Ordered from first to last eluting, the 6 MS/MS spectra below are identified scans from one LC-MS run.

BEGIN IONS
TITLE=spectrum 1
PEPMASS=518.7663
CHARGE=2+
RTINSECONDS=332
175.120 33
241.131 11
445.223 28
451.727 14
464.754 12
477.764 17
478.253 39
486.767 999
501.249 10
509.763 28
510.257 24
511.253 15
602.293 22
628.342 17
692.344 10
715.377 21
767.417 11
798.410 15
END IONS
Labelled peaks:
175.120	y1 +R
692.344	y5
602.293	b5
715.377	b6 +L
628.342	y5-64
798.410	b7-64
486.767	parent-64(2+)
509.763	parent-18(2+)
510.257	parent-17(2+)
Best match: STRQELM[Oxidation]R, high, 90%
Share of listed intensity explained: 88%
Protein: Winged helix-turn-helix DNA-binding domain protein (DEACI_2114, A0A8S0XDA1)

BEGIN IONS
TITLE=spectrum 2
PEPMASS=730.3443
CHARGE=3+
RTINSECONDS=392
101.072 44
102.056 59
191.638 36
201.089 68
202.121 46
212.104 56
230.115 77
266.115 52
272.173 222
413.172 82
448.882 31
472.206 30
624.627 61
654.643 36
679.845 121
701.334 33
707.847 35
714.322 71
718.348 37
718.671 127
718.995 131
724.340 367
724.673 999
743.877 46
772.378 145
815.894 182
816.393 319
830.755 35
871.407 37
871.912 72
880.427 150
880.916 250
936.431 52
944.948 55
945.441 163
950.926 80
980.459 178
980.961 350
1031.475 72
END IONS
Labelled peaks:
272.173	y2 +PR
701.334	y6
743.877	y13(2+)
772.378	y14(2+) +G
815.894	y15(2+) +S
880.427	y16(2+) +E
944.948	y17(2+) +E
980.459	y18(2+) +A
230.115	b2 +QT
871.407	y16-18(2+)
871.912	y16-17(2+)
936.431	y17-17(2+)
212.104	b2-18
413.172	b4-17
950.926	b18-17(2+)
101.072	a1
202.121	a2
724.340	parent-18(3+)
724.673	parent-17(3+)
201.089	internal AE
102.056	E immonium
816.393	y15(2+)+i
980.961	y18(2+)+i
Best match: QTAEESGESGRVKEENGEPR, high, 90%
Share of listed intensity explained: 74%
Protein: Protein GrpE (grpE, A0A8S0VVF0)

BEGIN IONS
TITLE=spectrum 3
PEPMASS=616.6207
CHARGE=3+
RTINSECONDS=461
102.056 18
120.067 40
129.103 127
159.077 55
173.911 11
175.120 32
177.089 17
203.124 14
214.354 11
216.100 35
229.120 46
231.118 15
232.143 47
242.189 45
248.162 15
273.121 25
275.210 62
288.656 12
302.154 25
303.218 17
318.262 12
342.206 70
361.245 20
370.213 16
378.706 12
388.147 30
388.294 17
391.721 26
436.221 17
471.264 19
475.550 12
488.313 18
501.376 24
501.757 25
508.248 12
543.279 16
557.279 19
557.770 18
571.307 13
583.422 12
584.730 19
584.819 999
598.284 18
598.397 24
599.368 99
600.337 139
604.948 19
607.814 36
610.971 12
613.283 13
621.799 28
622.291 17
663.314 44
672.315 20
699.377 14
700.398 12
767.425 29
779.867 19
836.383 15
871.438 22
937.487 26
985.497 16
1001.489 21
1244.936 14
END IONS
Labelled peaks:
120.067	y1 +T
177.089	y2 +G
471.264	b4
699.377	b6 +EV
378.706	b7(2+) +G
871.438	b8 +D
436.221	b8(2+)
985.497	b10 +GG
557.279	b11(2+) +Q
621.799	b12(2+) +E
672.315	b13(2+) +T
836.383	b17(2+)
102.056	y1-18
159.077	y2-18
216.100	y3-18
273.121	y4-18
388.147	y5-18
613.283	b12-17(2+)
663.314	b13-18(2+)
Best match: GRKEEVGDGGQETVDGGGT, very high, 99%
Share of listed intensity explained: 17%
Protein: ABC transporter (DEACI_1386, A0A8S0W2V7)

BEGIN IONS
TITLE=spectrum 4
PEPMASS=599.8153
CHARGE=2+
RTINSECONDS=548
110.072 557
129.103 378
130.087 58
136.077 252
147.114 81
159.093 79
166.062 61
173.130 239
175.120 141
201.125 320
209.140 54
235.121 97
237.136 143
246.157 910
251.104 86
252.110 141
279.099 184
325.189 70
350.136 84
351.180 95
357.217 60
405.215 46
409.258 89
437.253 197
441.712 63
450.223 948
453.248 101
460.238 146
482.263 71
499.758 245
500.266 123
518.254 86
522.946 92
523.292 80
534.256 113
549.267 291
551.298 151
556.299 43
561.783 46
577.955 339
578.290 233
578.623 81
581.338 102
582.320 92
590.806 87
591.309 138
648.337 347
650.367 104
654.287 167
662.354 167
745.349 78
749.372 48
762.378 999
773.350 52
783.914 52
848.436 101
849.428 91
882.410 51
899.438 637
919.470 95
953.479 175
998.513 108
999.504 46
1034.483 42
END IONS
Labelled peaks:
175.120	y1 +R
246.157	y2 +A
549.267	y5 +STD
648.337	y6 +V
762.378	y7 +N
899.438	y8 +H
450.223	y8(2+)
998.513	y9 +V
499.758	y9(2+)
556.299	y10(2+) +L
201.125	b2 +SL
437.253	b4 +VH
551.298	b5 +N
650.367	b6 +V
953.479	b9 +STD
745.349	y7-17
882.410	y8-17
441.712	y8-17(2+)
173.130	a2
409.258	a4
590.806	parent-18(2+)
591.309	parent-17(2+)
209.140	internal VH-28
237.136	internal VH
252.110	internal HN
351.180	internal VHN
110.072	H immonium
Best match: SLVHNVSTDAR, very high, 99%
Share of listed intensity explained: 64%
Protein: Respiratory-chain NADH dehydrogenase 51 Kd subunit (DEACI_1970, A0A8S0WNF8)
Apparently also in the isolation window: YDAWKENGSK, 2+, precursor 599.29. Ions: y1 147.114, b2 279.099, b3 350.136, y4 405.215, y5 534.256, y6 662.354, y7 848.436, y8 919.470

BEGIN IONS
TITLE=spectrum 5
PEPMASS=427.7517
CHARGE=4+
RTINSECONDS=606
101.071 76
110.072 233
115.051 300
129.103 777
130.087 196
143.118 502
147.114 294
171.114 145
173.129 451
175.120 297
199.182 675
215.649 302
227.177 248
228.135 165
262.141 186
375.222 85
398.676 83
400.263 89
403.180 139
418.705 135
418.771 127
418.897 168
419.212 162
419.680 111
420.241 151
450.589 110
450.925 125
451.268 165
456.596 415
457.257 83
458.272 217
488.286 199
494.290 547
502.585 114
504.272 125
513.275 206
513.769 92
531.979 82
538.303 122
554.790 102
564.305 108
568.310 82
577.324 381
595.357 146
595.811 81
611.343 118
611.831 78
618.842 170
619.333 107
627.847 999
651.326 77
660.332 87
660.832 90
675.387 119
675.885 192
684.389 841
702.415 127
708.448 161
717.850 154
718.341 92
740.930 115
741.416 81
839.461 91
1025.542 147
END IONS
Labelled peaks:
147.114	y1 +K
262.141	y2 +D
375.222	y3 +I
702.415	y6 +AQK
420.241	y7(2+) +H
1025.542	y9 +AD
513.275	y9(2+)
577.324	y10(2+) +K
627.847	y11(2+) +T
418.897	y11(3+)
684.389	y12(2+) +L
456.596	y12(3+)
740.930	y13(2+) +I
494.290	y13(3+)
531.979	y14(3+) +L
115.051	b2 +GG
228.135	b3 +L
129.103	y1-18
130.087	y1-17
504.272	y9-18(2+)
568.310	y10-18(2+)
618.842	y11-18(2+)
619.333	y11-17(2+)
675.387	y12-18(2+)
143.118	internal GL-28
171.114	internal GL
199.182	internal LI-28
227.177	internal LI
101.071	Q immonium
110.072	H immonium
675.885	y12-18(2+)+i
Best match: GGLILTKADHAQKIDK, very high, 99%
Share of listed intensity explained: 66%
Protein: Serine hydroxymethyltransferase (glyA, A0A8S0W6D0)

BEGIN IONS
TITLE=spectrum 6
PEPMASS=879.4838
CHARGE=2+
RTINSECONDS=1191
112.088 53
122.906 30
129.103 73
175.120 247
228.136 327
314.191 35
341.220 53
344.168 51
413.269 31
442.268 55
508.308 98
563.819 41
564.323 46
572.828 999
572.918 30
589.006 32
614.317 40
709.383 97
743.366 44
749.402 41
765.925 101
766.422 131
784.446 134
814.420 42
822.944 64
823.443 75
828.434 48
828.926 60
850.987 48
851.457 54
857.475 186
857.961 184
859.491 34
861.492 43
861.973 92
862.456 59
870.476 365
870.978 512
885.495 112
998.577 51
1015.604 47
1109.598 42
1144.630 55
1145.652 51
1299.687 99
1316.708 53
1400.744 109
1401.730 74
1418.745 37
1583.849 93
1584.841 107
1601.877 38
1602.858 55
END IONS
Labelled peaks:
175.120	y1 +R
1015.604	y9
508.308	y9(2+)
1144.630	y10 +E
572.828	y10(2+)
1316.708	y12 +GD
709.383	y13(2+) +T
765.925	y14(2+) +L
822.944	y15(2+) +N
228.136	b2 +LN
341.220	b3 +L
442.268	b4 +T
614.317	b6 +GD
743.366	b7 +E
1583.849	b15
314.191	y2-17
413.269	y3-17
784.446	y7-17
885.495	y8-17
998.577	y9-17
563.819	y10-18(2+)
564.323	y10-17(2+)
1299.687	y12-17
1400.744	y13-17
814.420	y15-17(2+)
870.476	parent-18(2+)
870.978	parent-17(2+)
112.088	R-17 immonium
766.422	y14(2+)+i
823.443	y15(2+)+i
1584.841	b15+i
Best match: LNLTGDELTGSNIVRR, high, 90%
Share of listed intensity explained: 76%
Protein: Chaperonin GroEL (groEL, A0A8S0XW11)

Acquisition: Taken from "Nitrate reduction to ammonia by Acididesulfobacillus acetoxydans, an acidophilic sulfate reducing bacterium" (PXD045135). Biological source: Acididesulfobacillus acetoxydans. Sample conditions: strain: DSM 29876; material: cells; medium: anoxic basal medium with glycerol and yeast extract; time: mid-exponential phase; treatment: sulfate as electron acceptor (20 mM sulfate). The proteins had been digested by trypsin. Spectra were acquired by HCD fragmentation; the instrument was Orbitrap Exploris 480.